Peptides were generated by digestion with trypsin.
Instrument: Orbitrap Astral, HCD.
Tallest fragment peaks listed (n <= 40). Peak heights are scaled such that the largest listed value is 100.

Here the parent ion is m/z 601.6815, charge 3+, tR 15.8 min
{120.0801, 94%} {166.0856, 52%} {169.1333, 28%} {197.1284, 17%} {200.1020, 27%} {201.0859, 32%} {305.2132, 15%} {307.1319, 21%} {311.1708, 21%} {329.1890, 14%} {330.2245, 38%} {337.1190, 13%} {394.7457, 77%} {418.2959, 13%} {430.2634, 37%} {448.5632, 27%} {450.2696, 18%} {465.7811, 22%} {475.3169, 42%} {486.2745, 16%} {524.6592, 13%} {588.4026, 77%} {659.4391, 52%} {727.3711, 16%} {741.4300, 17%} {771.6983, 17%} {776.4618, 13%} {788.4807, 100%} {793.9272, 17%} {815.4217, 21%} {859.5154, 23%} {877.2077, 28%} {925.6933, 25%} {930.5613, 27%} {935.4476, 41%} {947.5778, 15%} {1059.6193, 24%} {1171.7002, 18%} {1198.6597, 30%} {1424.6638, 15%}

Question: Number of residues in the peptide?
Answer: The peptide has 16 residues.

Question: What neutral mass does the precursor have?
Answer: 1802.023 Da, obtained as 3 × (m/z − 1.00728).

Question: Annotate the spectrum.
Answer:
166.0856: y1
475.3169: b2
588.4026: b3
659.4391: b4
788.4807: b5
859.5154: b6
930.5613: b7
1171.7002: b9
169.1333: int. PV-CO
197.1284: int. PV
200.1020: int. AQ
201.0859: int. AE
311.1708: int. GPVG
120.0801: Imm-F
305.2132: whole tag

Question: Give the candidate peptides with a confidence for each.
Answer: [TMTpro]-GLIAEAAQLGPVGGVF
Confidence in the match: secure

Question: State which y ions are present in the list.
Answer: y1.

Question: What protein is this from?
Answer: Fatty acid synthase (FASN, P49327), residues 1954 to 1969.

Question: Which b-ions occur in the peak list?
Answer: b2, b3, b4, b5, b6, b7 and b9.